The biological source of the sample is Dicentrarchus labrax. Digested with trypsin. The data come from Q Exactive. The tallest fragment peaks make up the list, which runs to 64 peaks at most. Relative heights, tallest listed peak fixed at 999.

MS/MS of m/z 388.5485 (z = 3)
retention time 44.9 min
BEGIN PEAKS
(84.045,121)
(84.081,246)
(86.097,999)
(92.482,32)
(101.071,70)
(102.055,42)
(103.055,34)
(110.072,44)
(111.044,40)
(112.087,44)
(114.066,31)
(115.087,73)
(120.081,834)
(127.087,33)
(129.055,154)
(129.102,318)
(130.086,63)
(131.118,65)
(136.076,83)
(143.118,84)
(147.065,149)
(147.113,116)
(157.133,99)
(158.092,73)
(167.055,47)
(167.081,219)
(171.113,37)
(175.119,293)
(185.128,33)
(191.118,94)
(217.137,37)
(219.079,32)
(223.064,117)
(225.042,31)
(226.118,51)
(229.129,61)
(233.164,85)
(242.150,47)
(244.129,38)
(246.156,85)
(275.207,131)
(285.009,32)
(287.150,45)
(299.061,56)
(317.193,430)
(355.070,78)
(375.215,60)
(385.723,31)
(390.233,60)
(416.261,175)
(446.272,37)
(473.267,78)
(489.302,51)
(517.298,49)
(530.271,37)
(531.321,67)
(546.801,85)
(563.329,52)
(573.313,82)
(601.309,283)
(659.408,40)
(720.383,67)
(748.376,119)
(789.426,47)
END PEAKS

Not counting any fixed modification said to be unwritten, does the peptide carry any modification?
No reportable modification.

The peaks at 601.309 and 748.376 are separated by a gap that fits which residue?
The gap amounts to 147.067; the matching residue is phenylalanine (F) at residue mass 147.068.

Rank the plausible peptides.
{"AFRPEFVAAR": 0.99}

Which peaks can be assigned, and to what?
175.119 y_1
246.156 y_2
317.193 y_3
416.261 y_4
563.329 y_5
789.426 y_7
473.267 y_8++
546.801 y_9++
375.215 b_3
601.309 b_5
748.376 b_6
158.092 y_1-NH3
229.129 y_2-NH3
191.118 a_2
573.313 a_5
720.383 a_6
242.150 int. VAA
530.271 int. FRPE
84.045 E-H2O immonium
102.055 E immonium
112.087 R-NH3 immonium
120.081 F immonium

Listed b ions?
b3, b5 and b6.